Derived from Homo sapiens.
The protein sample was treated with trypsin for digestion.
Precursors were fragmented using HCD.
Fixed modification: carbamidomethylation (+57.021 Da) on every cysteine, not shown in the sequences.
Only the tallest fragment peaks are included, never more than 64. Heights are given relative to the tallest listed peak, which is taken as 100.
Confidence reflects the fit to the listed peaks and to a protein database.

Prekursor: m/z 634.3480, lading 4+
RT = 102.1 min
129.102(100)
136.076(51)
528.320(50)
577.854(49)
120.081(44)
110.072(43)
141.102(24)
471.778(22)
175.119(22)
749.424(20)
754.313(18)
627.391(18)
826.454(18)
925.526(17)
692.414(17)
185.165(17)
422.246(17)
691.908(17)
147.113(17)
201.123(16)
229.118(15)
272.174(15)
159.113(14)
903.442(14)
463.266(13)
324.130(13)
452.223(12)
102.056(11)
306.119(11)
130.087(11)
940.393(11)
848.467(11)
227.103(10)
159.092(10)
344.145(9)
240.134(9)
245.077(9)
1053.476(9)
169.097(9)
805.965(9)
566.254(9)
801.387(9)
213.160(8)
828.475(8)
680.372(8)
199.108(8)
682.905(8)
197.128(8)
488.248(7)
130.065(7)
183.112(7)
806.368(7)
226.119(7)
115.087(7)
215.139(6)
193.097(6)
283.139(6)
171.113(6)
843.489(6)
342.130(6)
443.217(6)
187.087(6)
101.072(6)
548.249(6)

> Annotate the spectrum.
175.119 [y1 +R], 272.174 [y2 +P], 843.489 [y8], 422.246 [y8 2+], 471.778 [y9 2+ +V], 528.320 [y10 2+ +L], 577.854 [y11 2+ +V], 627.391 [y12 2+ +V], 691.908 [y13 2+ +E], 749.424 [y14 2+ +D], 805.965 [y15 2+ +I], 324.130 [b3 +EGH], 566.254 [b5 +LE], 826.454 [y8-NH3], 925.526 [y9-NH3], 463.266 [y9-NH3 2+], 682.905 [y13-H2O 2+], 306.119 [b3-H2O], 548.249 [b5-H2O], 102.056 [a1], 344.145 [DEV internal], 443.217 [DEVV internal], 110.072 [Imm-H], 692.414 [y13 2+ M+1]

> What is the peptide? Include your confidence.
1. EGHLEKTEIDEVVLVGGSTRIPR (prob. 99%)